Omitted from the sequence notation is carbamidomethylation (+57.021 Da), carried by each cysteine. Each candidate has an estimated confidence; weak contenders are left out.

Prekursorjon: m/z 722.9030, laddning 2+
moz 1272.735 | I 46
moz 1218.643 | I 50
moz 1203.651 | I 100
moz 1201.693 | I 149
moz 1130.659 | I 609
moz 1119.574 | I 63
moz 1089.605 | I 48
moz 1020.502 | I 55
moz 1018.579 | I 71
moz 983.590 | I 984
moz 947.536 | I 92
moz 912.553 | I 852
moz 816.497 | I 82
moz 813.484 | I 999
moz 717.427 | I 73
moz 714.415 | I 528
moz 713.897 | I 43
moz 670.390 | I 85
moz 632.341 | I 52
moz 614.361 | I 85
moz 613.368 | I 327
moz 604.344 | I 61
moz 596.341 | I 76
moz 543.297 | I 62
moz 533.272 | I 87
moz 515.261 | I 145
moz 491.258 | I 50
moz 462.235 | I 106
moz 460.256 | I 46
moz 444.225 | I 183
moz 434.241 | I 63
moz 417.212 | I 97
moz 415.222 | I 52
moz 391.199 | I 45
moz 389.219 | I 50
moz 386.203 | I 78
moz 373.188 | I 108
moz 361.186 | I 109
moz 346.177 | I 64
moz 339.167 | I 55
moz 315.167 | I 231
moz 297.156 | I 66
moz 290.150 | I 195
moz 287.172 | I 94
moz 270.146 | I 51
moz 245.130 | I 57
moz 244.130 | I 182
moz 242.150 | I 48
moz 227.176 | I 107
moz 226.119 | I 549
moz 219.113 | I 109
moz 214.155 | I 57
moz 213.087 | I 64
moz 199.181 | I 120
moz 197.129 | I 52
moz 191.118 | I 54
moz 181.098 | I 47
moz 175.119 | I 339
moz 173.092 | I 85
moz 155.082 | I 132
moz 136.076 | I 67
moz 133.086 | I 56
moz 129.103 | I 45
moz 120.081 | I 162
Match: QLNAAMVILGTTGR
Estimated confidence: highly likely, 90%
Other possibilities: none found
Theoretical neutral mass: 1443.7868 Da
Share of listed intensity explained: 13%
Bonds covered: 10 of 13
Protein's organism: Vibrio cholerae
Precursor neutral mass: 1443.791 Da
Fragment matches: 175.119 [y1], 1203.651 [y12], 417.212 [y4-NH3], 947.536 [y9], 816.497 [y8], 717.427 [y7], 1018.579 [y10], 434.241 [y4], 604.344 [y6], 214.155 [a2], 339.167 [b3-NH3], 491.258 [y5], 242.150 [b2], 1089.605 [y11], 713.897 [p-H2O²⁺]

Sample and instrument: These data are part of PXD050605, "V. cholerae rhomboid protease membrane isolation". Sample organism: Vibrio cholerae O1 biovar El Tor str. N16961. The protease here was trypsin. The peptides were measured on Orbitrap Fusion Lumos.